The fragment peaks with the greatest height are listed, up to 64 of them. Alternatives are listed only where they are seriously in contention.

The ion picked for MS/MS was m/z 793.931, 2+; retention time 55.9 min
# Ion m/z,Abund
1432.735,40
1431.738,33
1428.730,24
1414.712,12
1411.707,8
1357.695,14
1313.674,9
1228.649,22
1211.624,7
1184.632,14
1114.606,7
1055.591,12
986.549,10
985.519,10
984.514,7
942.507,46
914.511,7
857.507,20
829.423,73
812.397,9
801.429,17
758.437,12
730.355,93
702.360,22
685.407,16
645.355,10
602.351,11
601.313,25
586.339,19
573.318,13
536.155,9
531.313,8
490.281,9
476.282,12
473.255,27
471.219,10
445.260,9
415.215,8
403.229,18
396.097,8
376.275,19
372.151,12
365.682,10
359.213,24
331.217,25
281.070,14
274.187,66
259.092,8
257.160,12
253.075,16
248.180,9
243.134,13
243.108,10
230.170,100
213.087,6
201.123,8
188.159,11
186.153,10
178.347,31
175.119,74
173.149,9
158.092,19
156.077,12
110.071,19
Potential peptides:
#1 (tmt)-ENQEVILEEVR (confidence 99%)
Matched intensity: 67%
Cleavages seen: 10 of 10
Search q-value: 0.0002
Neutral mass: 1585.847 Da
Fragment matches: 175.119 y1; 274.187 y2; 403.229 y3; 645.355 y5; 758.437 y6; 857.507 y7; 986.549 y8; 1114.606 y9; 1228.649 y10; 359.213 b1; 473.255 b2; 601.313 b3; 730.355 b4; 829.423 b5; 942.507 b6; 1055.591 b7; 1184.632 b8; 1313.674 b9; 158.092 y1-NH3; 257.160 y2-NH3; 1211.624 y10-NH3; 812.397 b5-NH3; 331.217 a1; 445.260 a2; 573.318 a3; 702.360 a4; 801.429 a5; 914.511 a6; 243.108 int NQ; 243.134 int LE; 259.092 int EE; 372.151 int NQE; 471.219 int NQEV; 230.170 whole tag

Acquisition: Species in the dataset: Homo sapiens and Mus musculus. Experimental condition: material: patient-derived xenograft tumor; clinical group: ER-positive breast cancer; fraction: 04. Digested with trypsin. MS instrument: LTQ Orbitrap | fragmentation: HCD.